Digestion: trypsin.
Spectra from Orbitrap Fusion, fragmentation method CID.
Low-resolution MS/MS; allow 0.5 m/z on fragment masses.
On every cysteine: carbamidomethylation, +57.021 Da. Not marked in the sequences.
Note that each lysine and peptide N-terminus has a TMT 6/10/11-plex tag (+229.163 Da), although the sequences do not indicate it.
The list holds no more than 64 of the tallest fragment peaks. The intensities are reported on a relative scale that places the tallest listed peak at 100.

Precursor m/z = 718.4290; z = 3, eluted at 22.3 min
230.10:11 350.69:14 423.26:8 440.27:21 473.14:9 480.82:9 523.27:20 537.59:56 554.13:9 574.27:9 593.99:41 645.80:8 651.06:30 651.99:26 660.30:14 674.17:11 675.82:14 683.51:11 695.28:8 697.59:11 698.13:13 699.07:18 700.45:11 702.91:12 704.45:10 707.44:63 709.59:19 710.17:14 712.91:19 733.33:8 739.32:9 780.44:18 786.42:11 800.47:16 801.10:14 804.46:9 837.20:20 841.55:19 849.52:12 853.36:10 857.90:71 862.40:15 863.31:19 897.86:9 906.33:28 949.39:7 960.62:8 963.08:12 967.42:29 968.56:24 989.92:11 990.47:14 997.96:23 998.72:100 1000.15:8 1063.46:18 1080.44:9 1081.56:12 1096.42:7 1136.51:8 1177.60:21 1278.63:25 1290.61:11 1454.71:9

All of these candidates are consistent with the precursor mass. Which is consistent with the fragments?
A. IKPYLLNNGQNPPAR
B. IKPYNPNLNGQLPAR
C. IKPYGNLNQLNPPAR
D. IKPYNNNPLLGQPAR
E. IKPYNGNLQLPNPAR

Answer: A

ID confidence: 0.99
Assignments: 440.27 (y4) | 554.13 (y5 +N) | 739.32 (y7 +GQ) | 853.36 (y8 +N) | 967.42 (y9 +N) | 1080.44 (y10 +L) | 700.45 (b2 +IK) | 350.69 (b2(2+)) | 960.62 (b4 +PY) | 480.82 (b4(2+)) | 537.59 (b5(2+) +L) | 593.99 (b6(2+) +L) | 651.06 (b7(2+) +N) | 800.47 (b10(2+) +NGQ) | 857.90 (b11(2+) +N) | 990.47 (b14(2+) +PPA) | 423.26 (y4-NH3) | 949.39 (y9-H2O) | 683.51 (b2-NH3) | 699.07 (b8-H2O(2+)) | 906.33 (b12(2+) or y14(2+))